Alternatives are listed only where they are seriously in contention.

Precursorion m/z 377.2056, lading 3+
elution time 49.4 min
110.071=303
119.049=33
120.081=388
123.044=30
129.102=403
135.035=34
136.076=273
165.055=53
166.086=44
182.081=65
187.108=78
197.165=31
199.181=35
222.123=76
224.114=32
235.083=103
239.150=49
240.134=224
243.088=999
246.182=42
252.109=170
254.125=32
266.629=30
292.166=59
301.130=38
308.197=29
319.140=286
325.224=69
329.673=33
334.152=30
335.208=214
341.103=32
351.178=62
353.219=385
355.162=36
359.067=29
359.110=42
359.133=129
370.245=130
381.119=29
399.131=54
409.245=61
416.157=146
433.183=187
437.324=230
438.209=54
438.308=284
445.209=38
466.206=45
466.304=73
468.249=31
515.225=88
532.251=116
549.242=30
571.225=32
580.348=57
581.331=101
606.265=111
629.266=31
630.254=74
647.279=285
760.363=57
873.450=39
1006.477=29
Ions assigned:
182.081 → y1
319.140 → y2
433.183 → y3
532.251 → y4
266.629 → y4++
647.279 → y5
760.363 → y6
254.125 → y6+++
873.450 → y7
370.245 → b3
301.130 → y2-H2O
416.157 → y3-NH3
515.225 → y4-NH3
629.266 → y5-H2O
630.254 → y5-NH3
239.150 → b2-H2O
240.134 → b2-NH3
120.081 → b2-H2O++
353.219 → b3-NH3
466.304 → b4-NH3
580.348 → b5-H2O
581.331 → b5-NH3
224.114 → internal NH-CO
252.109 → internal NH
351.178 → internal VNH
466.206 → internal DVNH
110.071 → immonium H
136.076 → immonium Y
Plausible peptides:
#1 QKLIDVNHY: 99%
Mods: none
Calculated monoisotopic mass: 1128.5928 Da
Mass error: +2.0 ppm
Neutral mass: 1128.595 Da
Order taken from the database: Q1-K2

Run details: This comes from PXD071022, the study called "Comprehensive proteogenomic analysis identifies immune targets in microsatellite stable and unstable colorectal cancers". The sample was sourced from Homo sapiens. The sample: material: primary tumor tissue (colon); clinical group: colorectal adenocarcinoma; extract: HLA class I peptides (W6/32 immunoprecipitation). The experiment did not involve protease digestion of the sample. Source instrument: Orbitrap Ascend.